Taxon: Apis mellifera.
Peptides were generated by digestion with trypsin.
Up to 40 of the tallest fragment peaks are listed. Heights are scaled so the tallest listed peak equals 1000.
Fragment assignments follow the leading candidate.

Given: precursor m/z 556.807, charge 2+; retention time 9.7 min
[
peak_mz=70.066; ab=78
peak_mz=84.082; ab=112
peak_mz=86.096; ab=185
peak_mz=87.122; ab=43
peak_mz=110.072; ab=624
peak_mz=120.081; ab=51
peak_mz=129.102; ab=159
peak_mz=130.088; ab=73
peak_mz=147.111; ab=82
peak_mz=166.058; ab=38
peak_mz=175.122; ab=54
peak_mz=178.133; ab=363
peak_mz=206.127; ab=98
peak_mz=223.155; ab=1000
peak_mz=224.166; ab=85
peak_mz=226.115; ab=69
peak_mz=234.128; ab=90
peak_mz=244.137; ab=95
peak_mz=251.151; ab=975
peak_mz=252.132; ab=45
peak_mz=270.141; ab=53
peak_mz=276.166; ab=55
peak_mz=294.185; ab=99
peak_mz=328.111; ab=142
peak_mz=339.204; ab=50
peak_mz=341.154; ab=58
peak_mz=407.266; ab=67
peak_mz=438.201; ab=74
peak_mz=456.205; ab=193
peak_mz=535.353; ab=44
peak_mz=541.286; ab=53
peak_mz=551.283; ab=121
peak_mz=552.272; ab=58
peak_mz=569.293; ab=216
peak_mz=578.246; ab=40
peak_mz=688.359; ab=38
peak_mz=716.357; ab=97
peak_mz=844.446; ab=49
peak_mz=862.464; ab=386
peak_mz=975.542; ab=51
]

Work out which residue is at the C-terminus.
Lysine [K].

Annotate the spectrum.
y1+ 147.111, y2+ 294.185, y3+ 407.266, y4+ 535.353, y7+ 862.464, y8+ 975.542, b2+ 251.151, b5+ 578.246, y1-H2O+ 129.102, y1-NH3+ 130.088, y2-H2O+ 276.166, y7-H2O+ 844.446, b6-H2O+ 688.359, a2+ 223.155, internal PDD 328.111, internal PDDK 456.205, internal PDDKL 569.293, internal PDDKLF 716.357, imm. P 70.066, imm. K-NH3 84.082, imm. L/I 86.096, imm. H 110.072, imm. F 120.081

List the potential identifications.
HLPDDKLFK (near certain)

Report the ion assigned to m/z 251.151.
Ion b2+ is the peak at m/z 251.151: the first 2 residues (HL), charge 1+.

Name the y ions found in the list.
y1, y2, y3, y4, y7 and y8.